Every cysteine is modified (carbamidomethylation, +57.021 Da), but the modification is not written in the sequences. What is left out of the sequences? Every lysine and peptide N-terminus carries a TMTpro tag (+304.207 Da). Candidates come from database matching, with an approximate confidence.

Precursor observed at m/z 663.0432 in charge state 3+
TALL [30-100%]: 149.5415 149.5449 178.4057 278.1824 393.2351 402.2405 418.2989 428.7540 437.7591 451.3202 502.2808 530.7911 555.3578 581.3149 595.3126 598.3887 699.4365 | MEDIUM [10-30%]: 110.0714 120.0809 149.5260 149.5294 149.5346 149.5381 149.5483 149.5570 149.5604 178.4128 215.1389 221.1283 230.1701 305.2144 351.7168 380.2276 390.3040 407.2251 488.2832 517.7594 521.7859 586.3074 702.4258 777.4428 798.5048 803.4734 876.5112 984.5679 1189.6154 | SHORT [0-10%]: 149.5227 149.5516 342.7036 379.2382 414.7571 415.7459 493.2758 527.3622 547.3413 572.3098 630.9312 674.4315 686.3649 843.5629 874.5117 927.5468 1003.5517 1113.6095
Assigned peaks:
m/z 451.3202: y(1) +K
m/z 598.3887: y(2) +F
m/z 699.4365: y(3) +T
m/z 798.5048: y(4) +V
m/z 927.5468: y(5) +E
m/z 984.5679: y(6) +G
m/z 1113.6095: y(7) +E
m/z 418.2989: b(1) +I
m/z 555.3578: b(2) +H
m/z 278.1824: b(2)^2
m/z 702.4258: b(3) +F
m/z 351.7168: b(3)^2
m/z 803.4734: b(4) +T
m/z 402.2405: b(4)^2
m/z 874.5117: b(5) +A
m/z 437.7591: b(5)^2
m/z 1003.5517: b(6) +E
m/z 502.2808: b(6)^2
m/z 530.7911: b(7)^2 +G
m/z 1189.6154: b(8) +E
m/z 595.3126: b(8)^2
m/z 393.2351: b(4)-H2O^2
m/z 428.7540: b(5)-H2O^2
m/z 493.2758: b(6)-H2O^2
m/z 521.7859: b(7)-H2O^2
m/z 586.3074: b(8)-H2O^2
m/z 686.3649: b(10)-H2O^2
m/z 390.3040: a(1)
m/z 527.3622: a(2)
m/z 674.4315: a(3)
m/z 110.0714: imm. H
m/z 120.0809: imm. F
m/z 305.2144: tag ion
First choice: IHFTAEGEVTFK 99%
Molecular formula: C80[13C]14H145N17[15N]4O25; Monoisotopic mass: 1986.1072 Da; Error: +0.3 ppm; Cleavages seen: 11 of 11

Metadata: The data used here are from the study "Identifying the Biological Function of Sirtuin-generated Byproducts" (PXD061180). The sample under study is from Homo sapiens. Conditions of this sample: strain: HCT116; material: cell lysate; extract: soluble fraction after 48-58 °C heat gradient; multiplexed treatments: water control, O-acetyl-ADP-ribose, ADP-ribose, nicotinamide, NAD, AMP (1 mM each). Digested with trypsin. Which instrument and fragmentation? Orbitrap Fusion Lumos and HCD.